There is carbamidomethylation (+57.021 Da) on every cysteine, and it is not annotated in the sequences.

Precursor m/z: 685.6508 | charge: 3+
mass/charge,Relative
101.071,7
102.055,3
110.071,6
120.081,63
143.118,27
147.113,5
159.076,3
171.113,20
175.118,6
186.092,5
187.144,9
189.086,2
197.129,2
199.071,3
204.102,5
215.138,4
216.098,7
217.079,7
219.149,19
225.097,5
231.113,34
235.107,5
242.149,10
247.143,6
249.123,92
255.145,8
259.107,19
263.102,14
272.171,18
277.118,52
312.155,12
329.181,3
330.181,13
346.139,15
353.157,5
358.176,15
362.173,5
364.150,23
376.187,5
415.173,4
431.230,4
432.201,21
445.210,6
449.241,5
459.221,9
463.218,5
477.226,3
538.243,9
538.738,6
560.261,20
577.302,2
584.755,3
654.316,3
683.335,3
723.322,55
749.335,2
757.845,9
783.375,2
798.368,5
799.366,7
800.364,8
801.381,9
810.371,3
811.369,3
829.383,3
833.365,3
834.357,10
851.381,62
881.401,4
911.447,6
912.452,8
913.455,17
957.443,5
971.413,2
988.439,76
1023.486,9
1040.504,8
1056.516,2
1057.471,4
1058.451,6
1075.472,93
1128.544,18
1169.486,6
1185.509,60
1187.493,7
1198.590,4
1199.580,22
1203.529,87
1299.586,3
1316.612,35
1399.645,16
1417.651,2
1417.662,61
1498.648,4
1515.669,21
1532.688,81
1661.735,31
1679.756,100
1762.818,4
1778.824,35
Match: EFVFDTIQSHQYQCPR, probability 99%
PTMs: only the fixed ones
Elemental formula: C91H131N25O28S
Calculated monoisotopic mass: 2053.9316 Da
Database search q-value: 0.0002
Residues whose order the peaks leave open: E1-F2
Ion assignments: 1679.756 is y13, 1075.472 is y8, 249.123 is a2, 1203.529 is y9, 1532.688 is y12, 988.439 is y7, 120.081 is Imm-F, 851.381 is y6, 1417.662 is y11, 1185.509 is y9-H2O, 723.322 is y5, 277.118 is b2, 1316.612 is y10, 1778.824 is y14, 1661.735 is y13-H2O, 364.150 is internal-FDT, 1515.669 is y12-NH3, 432.201 is y3, 560.261 is y4, 259.107 is b2-H2O, 219.149 is internal-FV-CO, 272.171 is y2, 1399.645 is y11-H2O, 346.139 is internal-FDT-H2O, 358.176 is b3-H2O, 263.102 is internal-FD, 242.149 is internal-IQ, 834.357 is y6-NH3, 538.243 is y8++, 757.845 is y12-H2O++, 187.144 is internal-TI-CO, 255.145 is y2-NH3, 101.071 is Imm-Q, 217.079 is internal-DT, 216.098 is internal-QS, 110.071 is Imm-H, 1058.451 is y8-NH3, 247.143 is internal-FV, 175.118 is y1, 362.173 is internal-VFD, 463.218 is internal-VFDT, 235.107 is internal-FD-CO, 353.157 is internal-QSH, 225.097 is internal-SH, 376.187 is b3, 215.138 is internal-TI, 415.173 is y3-NH3, 881.401 is y14-NH3++, 329.181 is internal-IQS, 102.055 is a1, 1299.586 is y10-NH3, 199.071 is internal-DT-H2O, 197.129 is internal-TI-H2O, 971.413 is y7-NH3, 189.086 is internal-DT-CO

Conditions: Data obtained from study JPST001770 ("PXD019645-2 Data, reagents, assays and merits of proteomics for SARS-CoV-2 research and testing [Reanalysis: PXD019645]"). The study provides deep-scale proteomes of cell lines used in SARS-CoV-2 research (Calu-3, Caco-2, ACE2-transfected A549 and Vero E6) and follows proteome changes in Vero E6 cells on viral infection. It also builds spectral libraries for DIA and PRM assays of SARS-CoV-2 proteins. The enzyme used for digestion was trypsin. The mass spectrometer was Orbitrap Fusion Lumos.